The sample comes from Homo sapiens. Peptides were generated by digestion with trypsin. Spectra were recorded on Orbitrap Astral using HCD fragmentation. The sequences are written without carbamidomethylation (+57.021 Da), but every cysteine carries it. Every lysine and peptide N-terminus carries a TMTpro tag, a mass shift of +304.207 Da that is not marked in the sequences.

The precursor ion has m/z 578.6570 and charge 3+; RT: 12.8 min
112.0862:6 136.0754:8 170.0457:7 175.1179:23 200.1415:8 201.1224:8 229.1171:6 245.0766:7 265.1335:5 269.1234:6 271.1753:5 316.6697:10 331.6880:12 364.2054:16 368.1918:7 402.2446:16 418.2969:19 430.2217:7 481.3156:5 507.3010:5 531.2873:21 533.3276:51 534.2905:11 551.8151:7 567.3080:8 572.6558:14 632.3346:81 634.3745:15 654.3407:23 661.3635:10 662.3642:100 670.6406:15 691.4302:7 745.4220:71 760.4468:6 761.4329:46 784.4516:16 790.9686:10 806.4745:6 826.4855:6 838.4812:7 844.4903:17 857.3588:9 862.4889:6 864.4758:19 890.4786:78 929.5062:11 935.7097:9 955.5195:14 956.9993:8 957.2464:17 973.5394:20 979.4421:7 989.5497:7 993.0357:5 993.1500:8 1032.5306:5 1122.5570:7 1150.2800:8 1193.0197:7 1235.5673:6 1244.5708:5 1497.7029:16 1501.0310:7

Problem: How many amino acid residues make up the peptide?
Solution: Its length is 12 residues.

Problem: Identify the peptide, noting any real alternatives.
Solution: LDEVEVLTENLR
Probability: 0.99

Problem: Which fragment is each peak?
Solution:
y1 175.1179
y3 402.2446
y4 531.2873
y5 632.3346
y5^2 316.6697
y6 745.4220
y7 844.4903
y8 973.5394
b1 418.2969
b2 533.3276
b3 662.3642
b4 761.4329
b5 890.4786
b6 989.5497
y2-17 271.1753
y6-18^2 364.2054
y7-18 826.4855
y8-18 955.5195
a3 634.3745
precursor-18^3 572.6558
internal EV-28 201.1224
internal EV 229.1171
internal DE 245.0766
immonium R-17 112.0862

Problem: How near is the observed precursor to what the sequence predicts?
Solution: The mass error is -2.3 ppm, as the calculated m/z is 578.6583.